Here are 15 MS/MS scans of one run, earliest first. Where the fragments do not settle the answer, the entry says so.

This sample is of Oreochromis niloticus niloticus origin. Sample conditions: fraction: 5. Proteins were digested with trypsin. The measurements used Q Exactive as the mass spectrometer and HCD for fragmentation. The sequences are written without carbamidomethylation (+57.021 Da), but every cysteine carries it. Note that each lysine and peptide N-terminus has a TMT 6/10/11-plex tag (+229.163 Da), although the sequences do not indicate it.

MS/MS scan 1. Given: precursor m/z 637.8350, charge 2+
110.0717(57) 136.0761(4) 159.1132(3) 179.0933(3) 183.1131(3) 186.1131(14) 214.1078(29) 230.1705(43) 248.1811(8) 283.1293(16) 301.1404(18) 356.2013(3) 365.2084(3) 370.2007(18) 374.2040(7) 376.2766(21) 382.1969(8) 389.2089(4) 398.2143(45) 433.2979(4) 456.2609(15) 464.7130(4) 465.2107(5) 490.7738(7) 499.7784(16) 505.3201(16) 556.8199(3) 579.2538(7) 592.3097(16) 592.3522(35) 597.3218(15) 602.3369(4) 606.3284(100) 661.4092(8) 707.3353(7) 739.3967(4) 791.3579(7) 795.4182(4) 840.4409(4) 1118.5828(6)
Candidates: not identified

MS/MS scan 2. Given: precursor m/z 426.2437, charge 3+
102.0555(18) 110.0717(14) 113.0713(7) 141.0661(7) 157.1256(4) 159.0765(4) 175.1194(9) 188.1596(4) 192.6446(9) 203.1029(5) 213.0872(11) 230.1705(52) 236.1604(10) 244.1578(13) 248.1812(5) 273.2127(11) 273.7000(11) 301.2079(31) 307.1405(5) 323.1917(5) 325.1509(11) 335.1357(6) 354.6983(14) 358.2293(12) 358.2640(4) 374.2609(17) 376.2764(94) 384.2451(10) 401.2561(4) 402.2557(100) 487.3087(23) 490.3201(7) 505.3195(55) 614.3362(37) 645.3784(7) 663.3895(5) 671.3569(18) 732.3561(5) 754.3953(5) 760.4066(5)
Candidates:
* ATPDGTEK, 99%
Peak assignments: 102.0555 = immonium E, 141.0661 = GT-H2O internal, 159.0765 = GT internal, 213.0872 = PD internal, 230.1705 = tag ion, 244.1578 = y2-H2O 2+, 273.2127 = a1, 301.2079 = b1, 323.1917 = y4-H2O 2+, 358.2640 = y1-H2O, 374.2609 = a2, 376.2764 = y1, 384.2451 = b2-H2O, 402.2557 = b2, 487.3087 = y2-H2O, 505.3195 = y2, 614.3362 = b4, 645.3784 = y4-H2O, 663.3895 = y4, 671.3569 = b5, 754.3953 = b6-H2O, 760.4066 = y5-H2O

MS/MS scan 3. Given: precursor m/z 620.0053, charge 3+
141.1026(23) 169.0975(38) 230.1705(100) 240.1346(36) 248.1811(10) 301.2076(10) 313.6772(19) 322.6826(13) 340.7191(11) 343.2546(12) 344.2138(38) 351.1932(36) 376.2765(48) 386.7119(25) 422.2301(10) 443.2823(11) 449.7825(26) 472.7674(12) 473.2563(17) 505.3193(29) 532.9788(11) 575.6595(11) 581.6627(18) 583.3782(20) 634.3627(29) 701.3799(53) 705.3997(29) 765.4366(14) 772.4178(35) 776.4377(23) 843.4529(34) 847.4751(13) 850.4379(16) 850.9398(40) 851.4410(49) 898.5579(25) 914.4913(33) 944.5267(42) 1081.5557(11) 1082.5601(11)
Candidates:
* ITRPPGEKEEED, 45%
Peak assignments: 230.1705 = tag ion, 340.7191 = b4-NH3 2+, 343.2546 = b1, 583.3782 = b3-NH3

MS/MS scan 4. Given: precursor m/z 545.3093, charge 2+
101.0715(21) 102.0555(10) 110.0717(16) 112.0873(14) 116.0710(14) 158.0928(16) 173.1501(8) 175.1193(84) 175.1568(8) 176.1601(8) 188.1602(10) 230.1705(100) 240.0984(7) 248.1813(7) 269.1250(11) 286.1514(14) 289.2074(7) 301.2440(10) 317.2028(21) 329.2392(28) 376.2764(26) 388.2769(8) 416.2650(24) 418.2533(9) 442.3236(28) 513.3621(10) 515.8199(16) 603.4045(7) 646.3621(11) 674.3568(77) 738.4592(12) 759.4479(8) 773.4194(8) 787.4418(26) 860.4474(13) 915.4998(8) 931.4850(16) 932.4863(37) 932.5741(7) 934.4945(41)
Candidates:
* SVEELQR, 75%
Peak assignments: 101.0715 = immonium Q, 102.0555 = immonium E, 112.0873 = immonium R-NH3, 158.0928 = y1-NH3, 175.1193 = y1, 230.1705 = tag ion, 286.1514 = y2-NH3, 289.2074 = a1, 317.2028 = b1, 388.2769 = a2, 646.3621 = a4, 674.3568 = b4, 759.4479 = a5, 773.4194 = y6, 787.4418 = b5, 915.4998 = b6

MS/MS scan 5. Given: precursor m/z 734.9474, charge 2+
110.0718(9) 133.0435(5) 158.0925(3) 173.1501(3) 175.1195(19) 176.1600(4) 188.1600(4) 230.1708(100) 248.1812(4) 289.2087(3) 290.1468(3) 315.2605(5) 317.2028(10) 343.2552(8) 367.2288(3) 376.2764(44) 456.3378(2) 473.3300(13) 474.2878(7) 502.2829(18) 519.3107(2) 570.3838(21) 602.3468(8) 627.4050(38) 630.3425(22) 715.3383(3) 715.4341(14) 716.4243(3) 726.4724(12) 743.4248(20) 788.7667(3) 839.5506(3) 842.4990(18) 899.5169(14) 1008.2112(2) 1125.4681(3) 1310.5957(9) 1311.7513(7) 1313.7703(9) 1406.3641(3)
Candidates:
* SGQQIVGPPK, 99%
Peak assignments: 230.1708 = tag ion, 289.2087 = a1, 317.2028 = b1, 376.2764 = y1, 473.3300 = y2, 474.2878 = a3, 502.2829 = b3, 570.3838 = y3, 602.3468 = a4, 627.4050 = y4, 630.3425 = b4, 715.4341 = a5, 726.4724 = y5, 743.4248 = b5, 839.5506 = y6, 842.4990 = b6, 899.5169 = b7

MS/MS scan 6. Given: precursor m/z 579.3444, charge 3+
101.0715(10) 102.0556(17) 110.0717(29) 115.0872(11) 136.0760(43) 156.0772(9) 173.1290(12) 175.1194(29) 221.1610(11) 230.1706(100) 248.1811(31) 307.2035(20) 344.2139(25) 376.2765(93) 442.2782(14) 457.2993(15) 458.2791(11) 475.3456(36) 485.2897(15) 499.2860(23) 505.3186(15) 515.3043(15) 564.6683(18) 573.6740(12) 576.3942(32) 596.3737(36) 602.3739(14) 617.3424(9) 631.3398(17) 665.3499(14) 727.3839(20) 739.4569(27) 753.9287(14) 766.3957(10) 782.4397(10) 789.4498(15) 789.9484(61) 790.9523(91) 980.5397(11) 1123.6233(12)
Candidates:
* NLRPGTEYTVK, 99%
Peak assignments: 102.0556 = immonium E, 136.0760 = immonium Y, 230.1706 = tag ion, 307.2035 = b3 2+, 344.2139 = b1, 376.2765 = y1, 457.2993 = b2, 475.3456 = y2, 499.2860 = b7 2+, 576.3942 = y3, 596.3737 = b3-NH3, 631.3398 = b9 2+, 739.4569 = y4, 980.5397 = b7-NH3, 1123.6233 = y8

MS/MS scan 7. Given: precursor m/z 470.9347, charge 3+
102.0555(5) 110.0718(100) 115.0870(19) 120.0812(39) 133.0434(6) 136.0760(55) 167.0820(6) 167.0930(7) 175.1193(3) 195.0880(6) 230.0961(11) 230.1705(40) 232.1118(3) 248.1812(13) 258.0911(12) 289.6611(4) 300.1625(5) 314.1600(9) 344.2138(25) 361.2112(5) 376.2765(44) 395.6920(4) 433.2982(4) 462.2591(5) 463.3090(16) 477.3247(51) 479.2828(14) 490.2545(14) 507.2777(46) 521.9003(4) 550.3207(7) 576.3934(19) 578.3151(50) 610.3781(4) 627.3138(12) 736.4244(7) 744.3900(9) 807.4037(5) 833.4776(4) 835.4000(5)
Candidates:
* NYAPCVTK, 99%
Peak assignments: 133.0434 = immonium C(cam), 136.0760 = immonium Y, 230.0961 = PC-CO internal, 230.1705 = tag ion, 258.0911 = PC internal, 344.2138 = b1, 376.2765 = y1, 477.3247 = y2, 479.2828 = a2, 490.2545 = b2-NH3, 507.2777 = b2, 550.3207 = a3, 576.3934 = y3, 578.3151 = b3, 736.4244 = y4, 807.4037 = a5, 833.4776 = y5, 835.4000 = b5

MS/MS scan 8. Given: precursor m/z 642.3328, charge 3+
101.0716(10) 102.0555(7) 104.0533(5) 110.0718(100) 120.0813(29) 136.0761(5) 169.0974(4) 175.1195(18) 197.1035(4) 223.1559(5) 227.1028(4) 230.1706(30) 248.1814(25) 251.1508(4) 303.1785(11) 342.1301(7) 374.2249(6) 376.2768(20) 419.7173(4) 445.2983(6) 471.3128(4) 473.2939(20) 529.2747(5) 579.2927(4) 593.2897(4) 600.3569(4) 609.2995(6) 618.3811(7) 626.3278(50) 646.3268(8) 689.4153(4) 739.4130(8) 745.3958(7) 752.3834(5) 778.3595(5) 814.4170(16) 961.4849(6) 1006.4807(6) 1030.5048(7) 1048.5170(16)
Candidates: no reliable match

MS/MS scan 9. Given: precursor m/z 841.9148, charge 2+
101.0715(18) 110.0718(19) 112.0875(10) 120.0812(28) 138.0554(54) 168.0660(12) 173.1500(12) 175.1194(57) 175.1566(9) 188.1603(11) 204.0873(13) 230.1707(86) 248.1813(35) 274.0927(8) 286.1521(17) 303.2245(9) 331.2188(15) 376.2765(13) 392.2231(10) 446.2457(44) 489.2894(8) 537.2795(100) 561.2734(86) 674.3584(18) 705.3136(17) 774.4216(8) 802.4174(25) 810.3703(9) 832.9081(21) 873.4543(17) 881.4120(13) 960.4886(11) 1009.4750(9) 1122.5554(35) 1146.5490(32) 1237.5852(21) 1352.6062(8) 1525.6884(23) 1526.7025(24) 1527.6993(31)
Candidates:
* TDDLQASADSFQR, 99%
Peak assignments: 101.0715 = immonium Q, 112.0875 = immonium R-NH3, 120.0812 = immonium F, 175.1194 = y1, 230.1707 = tag ion, 286.1521 = y2-NH3, 303.2245 = a1, 331.2188 = b1, 446.2457 = b2, 537.2795 = y4, 561.2734 = b3, 674.3584 = b4, 774.4216 = a5, 802.4174 = b5, 810.3703 = y7, 832.9081 = p-H2O 2+, 873.4543 = b6, 881.4120 = y8, 960.4886 = b7, 1009.4750 = y9, 1122.5554 = y10, 1146.5490 = b9, 1237.5852 = y11, 1352.6062 = y12

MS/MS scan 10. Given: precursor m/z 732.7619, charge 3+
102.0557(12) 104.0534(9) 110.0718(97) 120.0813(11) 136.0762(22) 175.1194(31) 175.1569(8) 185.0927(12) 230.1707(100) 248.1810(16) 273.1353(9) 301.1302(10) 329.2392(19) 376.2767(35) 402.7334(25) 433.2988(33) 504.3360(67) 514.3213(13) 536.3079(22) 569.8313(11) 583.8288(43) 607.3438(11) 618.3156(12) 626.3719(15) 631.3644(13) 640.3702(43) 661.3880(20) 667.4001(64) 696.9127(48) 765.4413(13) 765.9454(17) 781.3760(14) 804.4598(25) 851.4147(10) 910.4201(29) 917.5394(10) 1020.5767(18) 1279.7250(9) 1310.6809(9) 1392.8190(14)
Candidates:
* DKTEFSILHYAGK, 99%
Peak assignments: 102.0557 = immonium E, 110.0718 = immonium H, 120.0813 = immonium F, 136.0762 = immonium Y, 230.1707 = tag ion, 273.1353 = HY-CO internal, 301.1302 = HY internal, 376.2767 = y1, 402.7334 = y5 2+, 433.2988 = y2, 504.3360 = y3, 583.8288 = b6 2+, 631.3644 = b7-H2O 2+, 640.3702 = b7 2+, 667.4001 = y4, 696.9127 = b8 2+, 765.4413 = b9 2+, 765.9454 = b9 2+ isotope, 804.4598 = y5, 917.5394 = y6, 1279.7250 = b7, 1392.8190 = b8

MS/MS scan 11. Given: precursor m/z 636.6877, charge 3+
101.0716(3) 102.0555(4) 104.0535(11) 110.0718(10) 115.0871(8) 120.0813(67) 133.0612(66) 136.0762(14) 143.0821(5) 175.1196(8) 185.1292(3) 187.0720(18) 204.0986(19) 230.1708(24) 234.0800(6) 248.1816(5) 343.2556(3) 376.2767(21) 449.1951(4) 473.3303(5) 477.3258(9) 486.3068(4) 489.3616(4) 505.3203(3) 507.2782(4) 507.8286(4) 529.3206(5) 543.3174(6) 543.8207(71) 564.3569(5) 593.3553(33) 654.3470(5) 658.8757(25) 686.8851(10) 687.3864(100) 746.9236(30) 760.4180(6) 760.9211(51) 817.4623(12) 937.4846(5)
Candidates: no peptide assigned

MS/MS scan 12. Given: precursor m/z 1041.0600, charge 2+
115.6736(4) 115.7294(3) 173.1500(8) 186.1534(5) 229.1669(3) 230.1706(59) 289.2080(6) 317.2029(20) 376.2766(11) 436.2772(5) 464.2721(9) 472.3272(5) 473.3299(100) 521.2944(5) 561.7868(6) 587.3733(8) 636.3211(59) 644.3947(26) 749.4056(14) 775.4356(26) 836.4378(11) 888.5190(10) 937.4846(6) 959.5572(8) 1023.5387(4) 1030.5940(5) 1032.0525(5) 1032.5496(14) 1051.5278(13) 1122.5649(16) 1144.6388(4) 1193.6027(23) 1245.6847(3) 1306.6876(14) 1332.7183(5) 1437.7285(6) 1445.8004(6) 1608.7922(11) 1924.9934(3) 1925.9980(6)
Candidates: unknown

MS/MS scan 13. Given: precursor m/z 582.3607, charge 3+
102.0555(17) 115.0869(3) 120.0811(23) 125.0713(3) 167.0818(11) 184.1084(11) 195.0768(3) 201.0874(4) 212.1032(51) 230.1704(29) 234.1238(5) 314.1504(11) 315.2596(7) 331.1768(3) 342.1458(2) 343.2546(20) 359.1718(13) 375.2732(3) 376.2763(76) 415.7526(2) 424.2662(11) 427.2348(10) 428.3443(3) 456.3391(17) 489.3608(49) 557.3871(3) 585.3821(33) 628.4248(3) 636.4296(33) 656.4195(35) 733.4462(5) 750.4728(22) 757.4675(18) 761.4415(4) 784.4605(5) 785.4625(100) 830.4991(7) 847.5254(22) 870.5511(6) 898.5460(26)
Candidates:
* LIEAELPNFLK, 99%
Peak assignments: 102.0555 = immonium E, 120.0811 = immonium F, 184.1084 = PN-CO internal, 201.0874 = EA internal, 212.1032 = PN internal, 230.1704 = tag ion, 315.2596 = a1, 343.2546 = b1, 359.1718 = PNF internal, 376.2763 = y1, 415.7526 = y5-NH3 2+, 424.2662 = y5 2+, 428.3443 = a2, 456.3391 = b2, 489.3608 = y2, 557.3871 = a3, 585.3821 = b3, 628.4248 = a4, 636.4296 = y3, 656.4195 = b4, 733.4462 = y4-NH3, 750.4728 = y4, 757.4675 = a5, 785.4625 = b5, 830.4991 = y5-NH3, 847.5254 = y5, 870.5511 = a6, 898.5460 = b6

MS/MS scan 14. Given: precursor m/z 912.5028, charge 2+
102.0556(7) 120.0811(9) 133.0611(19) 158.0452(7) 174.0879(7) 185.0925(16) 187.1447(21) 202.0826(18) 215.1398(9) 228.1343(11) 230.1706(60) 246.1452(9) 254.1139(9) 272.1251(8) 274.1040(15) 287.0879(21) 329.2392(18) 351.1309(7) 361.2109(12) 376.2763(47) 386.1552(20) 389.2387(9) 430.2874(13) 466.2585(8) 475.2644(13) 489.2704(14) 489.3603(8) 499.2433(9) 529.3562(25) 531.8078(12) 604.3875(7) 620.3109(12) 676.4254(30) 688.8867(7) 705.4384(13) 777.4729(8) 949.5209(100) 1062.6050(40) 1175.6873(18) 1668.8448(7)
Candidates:
* MQMWVESVLDK, 90%
Peak assignments: 102.0556 = immonium E, 230.1706 = tag ion, 361.2109 = b1, 376.2763 = y1, 489.2704 = b2, 604.3875 = y3, 620.3109 = b3

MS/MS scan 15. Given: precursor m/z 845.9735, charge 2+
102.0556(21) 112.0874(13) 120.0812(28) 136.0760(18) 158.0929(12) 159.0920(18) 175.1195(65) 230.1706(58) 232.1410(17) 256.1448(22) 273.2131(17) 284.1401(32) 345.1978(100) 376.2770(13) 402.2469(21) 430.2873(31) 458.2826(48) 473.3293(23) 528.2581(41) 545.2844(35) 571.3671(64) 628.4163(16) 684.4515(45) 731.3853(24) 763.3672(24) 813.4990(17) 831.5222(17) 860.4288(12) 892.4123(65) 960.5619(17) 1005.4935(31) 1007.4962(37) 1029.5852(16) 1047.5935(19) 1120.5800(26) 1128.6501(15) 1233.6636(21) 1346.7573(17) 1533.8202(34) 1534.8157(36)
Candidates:
* DILLFESVPWSR, 99%
Peak assignments: 102.0556 = immonium E, 112.0874 = immonium R-NH3, 120.0812 = immonium F, 158.0929 = y1-NH3, 159.0920 = immonium W, 175.1195 = y1, 230.1706 = tag ion, 256.1448 = PW-CO internal, 284.1401 = PW internal, 345.1978 = b1, 430.2873 = a2, 458.2826 = b2, 528.2581 = y4-NH3, 545.2844 = y4, 571.3671 = b3, 684.4515 = b4, 731.3853 = y6, 831.5222 = b5, 860.4288 = y7, 960.5619 = b6, 1007.4962 = y8, 1029.5852 = b7-H2O, 1047.5935 = b7, 1120.5800 = y9, 1128.6501 = b8-H2O, 1233.6636 = y10, 1346.7573 = y11